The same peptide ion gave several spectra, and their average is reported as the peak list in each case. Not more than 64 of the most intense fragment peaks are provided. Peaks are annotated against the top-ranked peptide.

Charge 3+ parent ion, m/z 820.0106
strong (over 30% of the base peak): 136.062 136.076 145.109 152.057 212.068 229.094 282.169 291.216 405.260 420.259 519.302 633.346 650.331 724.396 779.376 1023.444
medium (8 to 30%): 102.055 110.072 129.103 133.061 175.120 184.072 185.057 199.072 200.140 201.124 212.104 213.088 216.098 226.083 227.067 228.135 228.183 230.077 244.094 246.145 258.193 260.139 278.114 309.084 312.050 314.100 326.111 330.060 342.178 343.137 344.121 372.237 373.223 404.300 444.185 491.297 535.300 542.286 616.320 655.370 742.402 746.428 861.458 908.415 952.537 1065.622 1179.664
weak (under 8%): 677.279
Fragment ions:
291.216,y1
405.260,y2
519.302,y3
633.346,y4
746.428,y5
861.458,y6
258.193,b1
372.237,b2
535.300,b3
650.331,b4
779.376,b5
908.415,b6
1023.444,b7
616.320,y4-NH3
342.178,internal INN
343.137,internal NNN
102.055,imm(E)
136.076,imm(Y)
145.109,intact tag
Ranked matches:
1) [+144.1021]-LNYDEEDYS[+79.9663]DEDINNNK[+144.1021] (leaning)
2) [+144.1021]-LNYDEEDY[+79.9663]SDEDINNNK[+144.1021] (doubtful)

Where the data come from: Sample: Plasmodium falciparum. Fragmented by HCD.